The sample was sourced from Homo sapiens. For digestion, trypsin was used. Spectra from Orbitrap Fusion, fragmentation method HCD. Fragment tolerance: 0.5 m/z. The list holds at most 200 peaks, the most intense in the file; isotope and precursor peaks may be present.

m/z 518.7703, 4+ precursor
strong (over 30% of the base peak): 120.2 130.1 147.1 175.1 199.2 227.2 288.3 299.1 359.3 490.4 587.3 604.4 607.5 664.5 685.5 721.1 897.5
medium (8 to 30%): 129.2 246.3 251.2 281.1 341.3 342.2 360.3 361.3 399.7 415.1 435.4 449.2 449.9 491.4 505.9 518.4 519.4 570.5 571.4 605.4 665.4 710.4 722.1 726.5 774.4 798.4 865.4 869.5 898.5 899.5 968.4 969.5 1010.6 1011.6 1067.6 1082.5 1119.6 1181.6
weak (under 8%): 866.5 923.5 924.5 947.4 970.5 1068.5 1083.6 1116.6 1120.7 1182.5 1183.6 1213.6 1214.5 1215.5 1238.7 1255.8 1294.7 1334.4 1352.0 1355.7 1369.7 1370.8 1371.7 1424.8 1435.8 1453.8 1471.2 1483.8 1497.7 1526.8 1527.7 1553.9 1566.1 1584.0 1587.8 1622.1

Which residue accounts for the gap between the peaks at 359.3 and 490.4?
The interval measures 131.1 and matches methionine (M), residue mass 131.0.

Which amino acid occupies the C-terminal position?
Arginine, written R.

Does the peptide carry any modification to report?
No modification to report.

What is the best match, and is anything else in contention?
{"IHLRDYVIEDDVNMAIR": "high"}

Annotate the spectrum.
y1	175.1
y2	288.3
y3	359.3
y4	490.4
y5	604.4
b2	251.2
b6	798.4
b6++	399.7
b7	897.5
b7++	449.2
b8	1010.6
b8++	505.9
b11	1369.7
b11++	685.5
y3-H2O	341.3
y3-NH3	342.2
y5-NH3	587.3
y12-H2O++	710.4
a7	869.5
b9++ or y14+++	570.5
y3 13C	360.3
y5 13C	605.4
b7 13C	898.5
b8 13C	1011.6
b11 13C	1370.8

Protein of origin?
DNA replication licensing factor MCM2 (MCM2, P49736), residues 780 to 796.

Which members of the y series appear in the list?
y1, y2, y3, y4 and y5.